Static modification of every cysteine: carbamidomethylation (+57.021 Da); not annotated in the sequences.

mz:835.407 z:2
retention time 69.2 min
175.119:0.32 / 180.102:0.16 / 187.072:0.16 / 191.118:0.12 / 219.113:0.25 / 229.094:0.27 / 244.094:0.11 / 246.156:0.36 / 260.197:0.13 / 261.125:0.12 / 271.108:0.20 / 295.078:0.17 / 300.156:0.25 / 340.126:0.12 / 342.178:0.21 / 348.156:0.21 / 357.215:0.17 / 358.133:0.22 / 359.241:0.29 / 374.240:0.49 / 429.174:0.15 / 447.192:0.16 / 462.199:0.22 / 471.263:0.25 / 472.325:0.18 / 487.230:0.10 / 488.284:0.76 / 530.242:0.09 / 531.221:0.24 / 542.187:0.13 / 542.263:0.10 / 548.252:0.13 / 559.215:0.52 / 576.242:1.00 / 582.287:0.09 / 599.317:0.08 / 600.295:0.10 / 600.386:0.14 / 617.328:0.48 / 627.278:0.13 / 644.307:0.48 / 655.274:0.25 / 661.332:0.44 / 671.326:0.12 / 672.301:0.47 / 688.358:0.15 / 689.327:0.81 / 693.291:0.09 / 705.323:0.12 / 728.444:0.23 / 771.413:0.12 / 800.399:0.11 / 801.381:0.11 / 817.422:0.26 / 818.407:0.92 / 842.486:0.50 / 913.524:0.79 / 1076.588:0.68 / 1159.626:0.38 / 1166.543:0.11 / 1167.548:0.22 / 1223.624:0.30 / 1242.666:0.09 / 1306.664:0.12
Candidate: GEIM[Oxidation]M[Oxidation]YANQQLLAR (confidence 99%)
Mods: oxidation on M4 and oxidation on M5 | Intensity explained: 29% | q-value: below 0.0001 | Observed mass: 1668.799 Da | Order taken from the database: G1-E2
Ion assignments: 913.52 [y8]; 1076.59 [y9]; 842.49 [y7]; 1159.63 [y10-CH4SO]; 246.16 [y2]; 175.12 [y1]; 1223.62 [y10]; 359.24 [y3]; 300.16 [b3]; 728.44 [y6]; 472.33 [y4]; 447.19 [b4]; 187.07 [b2]; 600.39 [y5]; 1306.66 [y11-CH4SO]; 693.29 [b6-CH4SO]

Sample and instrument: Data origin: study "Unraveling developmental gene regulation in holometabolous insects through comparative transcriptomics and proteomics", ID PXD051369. The sample was prepared from Bombyx mori. The sample: material: whole animal; time: pupa, day 3 post-pupation; stage: pupa. Peptides were produced with trypsin as the protease. Run on Orbitrap Exploris 480, fragmented with HCD.